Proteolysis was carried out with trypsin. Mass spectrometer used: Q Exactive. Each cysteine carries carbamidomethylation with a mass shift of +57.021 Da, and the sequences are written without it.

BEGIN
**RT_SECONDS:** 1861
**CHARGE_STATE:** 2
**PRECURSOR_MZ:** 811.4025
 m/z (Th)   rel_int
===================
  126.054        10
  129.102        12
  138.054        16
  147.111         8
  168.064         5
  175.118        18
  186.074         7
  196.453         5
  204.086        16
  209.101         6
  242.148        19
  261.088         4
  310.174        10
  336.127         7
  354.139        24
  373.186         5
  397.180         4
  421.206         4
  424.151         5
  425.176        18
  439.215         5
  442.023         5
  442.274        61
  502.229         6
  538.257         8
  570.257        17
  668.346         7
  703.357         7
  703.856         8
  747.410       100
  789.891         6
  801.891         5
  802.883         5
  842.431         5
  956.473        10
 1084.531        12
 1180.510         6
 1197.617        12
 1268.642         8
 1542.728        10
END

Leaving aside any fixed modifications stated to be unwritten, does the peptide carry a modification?
No modifications to list.

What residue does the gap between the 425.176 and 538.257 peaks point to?
The spacing comes out at 113.081. That corresponds to leucine or isoleucine (L/I), residue mass 113.084.

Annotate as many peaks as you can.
{"175.118": "y(1)", "442.274": "y(4)", "842.431": "y(8)", "956.473": "y(9)", "1084.531": "y(10)", "1197.617": "y(11)", "1268.642": "y(12)", "703.357": "y(13)^2", "354.139": "b(3)", "425.176": "b(4)", "538.257": "b(5)", "1180.510": "b(11)", "336.127": "b(3)-18", "397.180": "a(4)", "802.883": "precursor-17^2", "703.856": "y(13)^2 isotope"}

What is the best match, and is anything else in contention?
SEHALQNGEVDPAVR
Chance of being right: 99%

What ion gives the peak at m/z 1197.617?
Peak at m/z 1197.617, assigned y(11): the last 11 residues (LQNGEVDPAVR), charge 1+.

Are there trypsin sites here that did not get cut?
None.